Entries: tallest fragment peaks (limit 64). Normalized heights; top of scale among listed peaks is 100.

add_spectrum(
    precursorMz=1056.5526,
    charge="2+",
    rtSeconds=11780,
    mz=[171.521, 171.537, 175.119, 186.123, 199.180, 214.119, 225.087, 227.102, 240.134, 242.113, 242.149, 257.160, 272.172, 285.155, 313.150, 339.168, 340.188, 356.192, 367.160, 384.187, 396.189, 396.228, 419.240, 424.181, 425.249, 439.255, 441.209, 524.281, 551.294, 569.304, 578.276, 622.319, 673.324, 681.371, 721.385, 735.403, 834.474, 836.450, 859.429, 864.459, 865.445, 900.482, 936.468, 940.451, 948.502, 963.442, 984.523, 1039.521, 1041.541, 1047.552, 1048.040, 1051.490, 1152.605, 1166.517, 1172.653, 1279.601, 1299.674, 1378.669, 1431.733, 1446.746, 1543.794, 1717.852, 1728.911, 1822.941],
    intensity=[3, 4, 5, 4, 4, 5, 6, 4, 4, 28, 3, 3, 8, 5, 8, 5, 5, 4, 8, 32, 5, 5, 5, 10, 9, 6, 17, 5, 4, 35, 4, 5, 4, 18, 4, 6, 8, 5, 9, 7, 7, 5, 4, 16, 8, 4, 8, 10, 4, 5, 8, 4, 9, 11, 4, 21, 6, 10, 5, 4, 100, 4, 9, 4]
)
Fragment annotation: y1 175.119 | int GK 186.123 | a2 214.119 | int PAA 240.134 | b2 242.113 | int AGK 257.160 | y2 272.172 | a3 285.155 | b3 313.150 | a4 356.192 | b4 384.187 | y3 419.240 | int PAAGK 425.249 | b5 441.209 | b6-H2O 551.294 | b6 569.304 | y5 681.371 | y14²⁺ 836.450 | y16²⁺ 900.482 | y8 940.451 | y18²⁺ 984.523 | y9 1039.521 | p-H2O²⁺ 1047.552 | p-NH3²⁺ 1048.040 | y10 1152.605 | b11 1172.653 | y11 1299.674 | b14 1431.733 | y12 1446.746 | y13 1543.794 | y15 1728.911
Leading candidate: [+57.0215]-SPAAGKPFFLVGSDYVFPR
Match probability: 0.80
Other possibilities: none in contention

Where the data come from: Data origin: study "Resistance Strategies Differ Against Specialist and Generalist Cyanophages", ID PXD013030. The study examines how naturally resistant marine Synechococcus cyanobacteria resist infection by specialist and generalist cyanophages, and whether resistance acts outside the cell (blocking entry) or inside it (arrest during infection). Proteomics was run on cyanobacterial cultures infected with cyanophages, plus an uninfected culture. The sample: organism: Synechococcus; treatment: cyanophage infection. Proteolysis was carried out with trypsin. MS2 spectra: HCD, acquired on Q Exactive.